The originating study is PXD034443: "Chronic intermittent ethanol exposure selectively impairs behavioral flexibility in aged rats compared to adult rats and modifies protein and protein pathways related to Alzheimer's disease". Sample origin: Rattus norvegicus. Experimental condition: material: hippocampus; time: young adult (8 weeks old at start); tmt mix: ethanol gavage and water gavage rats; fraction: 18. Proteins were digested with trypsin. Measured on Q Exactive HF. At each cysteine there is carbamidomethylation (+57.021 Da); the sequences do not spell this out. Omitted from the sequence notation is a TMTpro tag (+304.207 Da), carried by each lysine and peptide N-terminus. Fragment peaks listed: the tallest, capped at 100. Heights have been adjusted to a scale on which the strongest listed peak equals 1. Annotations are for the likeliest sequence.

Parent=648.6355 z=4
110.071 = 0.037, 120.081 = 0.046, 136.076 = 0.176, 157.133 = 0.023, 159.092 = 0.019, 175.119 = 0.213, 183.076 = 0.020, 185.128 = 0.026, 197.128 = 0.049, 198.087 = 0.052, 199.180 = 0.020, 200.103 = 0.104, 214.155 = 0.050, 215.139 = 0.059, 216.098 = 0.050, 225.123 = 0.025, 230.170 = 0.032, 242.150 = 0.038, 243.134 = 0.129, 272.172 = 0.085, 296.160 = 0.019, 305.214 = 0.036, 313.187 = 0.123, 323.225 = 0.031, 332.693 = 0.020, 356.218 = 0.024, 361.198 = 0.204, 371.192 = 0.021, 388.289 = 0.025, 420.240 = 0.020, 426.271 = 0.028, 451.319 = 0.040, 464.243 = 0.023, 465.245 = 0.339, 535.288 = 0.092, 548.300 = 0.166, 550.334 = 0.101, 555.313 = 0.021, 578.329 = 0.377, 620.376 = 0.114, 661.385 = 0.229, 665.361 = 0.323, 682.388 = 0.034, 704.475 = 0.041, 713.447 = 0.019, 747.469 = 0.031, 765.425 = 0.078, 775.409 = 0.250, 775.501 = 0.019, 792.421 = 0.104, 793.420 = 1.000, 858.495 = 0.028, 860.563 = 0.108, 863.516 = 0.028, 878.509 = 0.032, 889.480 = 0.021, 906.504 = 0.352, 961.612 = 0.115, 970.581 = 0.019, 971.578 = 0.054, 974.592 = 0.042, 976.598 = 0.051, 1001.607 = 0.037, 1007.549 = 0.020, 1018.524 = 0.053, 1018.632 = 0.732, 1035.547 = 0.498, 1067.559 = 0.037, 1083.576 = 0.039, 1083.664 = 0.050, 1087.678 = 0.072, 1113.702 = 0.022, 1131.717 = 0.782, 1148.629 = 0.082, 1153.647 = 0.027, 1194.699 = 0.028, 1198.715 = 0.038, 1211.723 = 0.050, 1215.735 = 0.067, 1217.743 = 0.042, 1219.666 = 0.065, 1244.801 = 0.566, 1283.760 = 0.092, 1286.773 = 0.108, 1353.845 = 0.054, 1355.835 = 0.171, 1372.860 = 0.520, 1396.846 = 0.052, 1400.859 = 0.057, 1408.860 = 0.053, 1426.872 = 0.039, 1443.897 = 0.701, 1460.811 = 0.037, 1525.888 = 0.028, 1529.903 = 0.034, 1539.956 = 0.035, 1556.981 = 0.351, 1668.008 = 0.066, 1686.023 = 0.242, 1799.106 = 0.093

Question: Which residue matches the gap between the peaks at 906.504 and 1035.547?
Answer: Measured gap 129.043 versus residue mass 129.043: a match to glutamate (E).

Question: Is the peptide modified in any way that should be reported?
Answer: No reportable modification.

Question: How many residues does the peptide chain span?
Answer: Its length is 18 residues.

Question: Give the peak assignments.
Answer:
- 175.119: y1
- 272.172: y2
- 704.475: y3
- 860.563: y5
- 961.612: y6
- 1018.632: y7
- 1131.717: y8
- 1244.801: y9
- 1372.860: y10
- 1443.897: y11
- 1556.981: y12
- 1686.023: y13
- 1799.106: y14
- 465.245: b1
- 578.329: b2
- 665.361: b3
- 793.420: b4
- 906.504: b5
- 1035.547: b6
- 1148.629: b7
- 1219.666: b8
- 1460.811: b10
- 1001.607: y7-NH3
- 1113.702: y8-H2O
- 1355.835: y10-NH3
- 1426.872: y11-NH3
- 713.447: y11-H2O++
- 1539.956: y12-NH3
- 1668.008: y13-H2O
- 775.409: b4-H2O
- 889.480: b5-NH3
- 1018.524: b6-NH3
- 550.334: a2
- 765.425: a4
- 878.509: a5
- 1007.549: a6
- 157.133: internal-LA-CO
- 185.128: internal-LA
- 198.087: internal-SQ-H2O
- 200.103: internal-AQ
- 214.155: internal-QL-CO
- 215.139: internal-LE-CO
- 216.098: internal-SQ
- 225.123: internal-LE-H2O
- 242.150: internal-QL
- 243.134: internal-LE
- 313.187: internal-LAQ
- 356.218: internal-LEL
- 371.192: internal-QLE
- 426.271: internal-LAQL
- 305.214: whole tag

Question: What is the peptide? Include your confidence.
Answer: CISQLELAQLIGTGVKPR (0.99)